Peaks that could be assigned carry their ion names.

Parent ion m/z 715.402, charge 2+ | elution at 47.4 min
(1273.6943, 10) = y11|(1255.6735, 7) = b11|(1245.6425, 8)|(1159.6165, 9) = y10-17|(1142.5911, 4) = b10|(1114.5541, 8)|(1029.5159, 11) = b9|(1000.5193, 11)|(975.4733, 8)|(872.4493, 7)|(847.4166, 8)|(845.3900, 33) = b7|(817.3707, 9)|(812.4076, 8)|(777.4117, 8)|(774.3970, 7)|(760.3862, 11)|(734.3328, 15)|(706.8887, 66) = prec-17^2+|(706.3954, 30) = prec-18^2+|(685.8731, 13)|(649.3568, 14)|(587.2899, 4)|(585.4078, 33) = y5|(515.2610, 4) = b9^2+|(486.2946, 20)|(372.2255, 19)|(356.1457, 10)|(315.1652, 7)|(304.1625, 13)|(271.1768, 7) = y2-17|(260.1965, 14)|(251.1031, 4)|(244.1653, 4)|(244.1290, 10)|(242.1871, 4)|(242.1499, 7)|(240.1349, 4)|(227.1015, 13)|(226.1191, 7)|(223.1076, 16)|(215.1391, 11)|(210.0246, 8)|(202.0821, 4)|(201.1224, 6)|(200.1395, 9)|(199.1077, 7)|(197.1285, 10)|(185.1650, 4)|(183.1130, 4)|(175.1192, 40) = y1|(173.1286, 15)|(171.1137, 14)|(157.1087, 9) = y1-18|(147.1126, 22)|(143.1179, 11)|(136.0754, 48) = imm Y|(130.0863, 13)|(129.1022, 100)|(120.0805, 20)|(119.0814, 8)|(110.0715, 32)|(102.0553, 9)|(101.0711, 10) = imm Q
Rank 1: RPAQYNDIALLR
ID confidence: high, 90%
Mods: none; Elemental formula: C63H104N20O18; Monoisotopic mass: 1428.7837 Da; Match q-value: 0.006; Residues the ladder does not order: P2-D7, I8-A9

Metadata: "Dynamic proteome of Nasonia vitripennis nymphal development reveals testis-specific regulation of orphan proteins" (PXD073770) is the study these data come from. Sample species: Nasonia vitripennis. Enzyme: trypsin. The mass spectrometer was Q Exactive HF.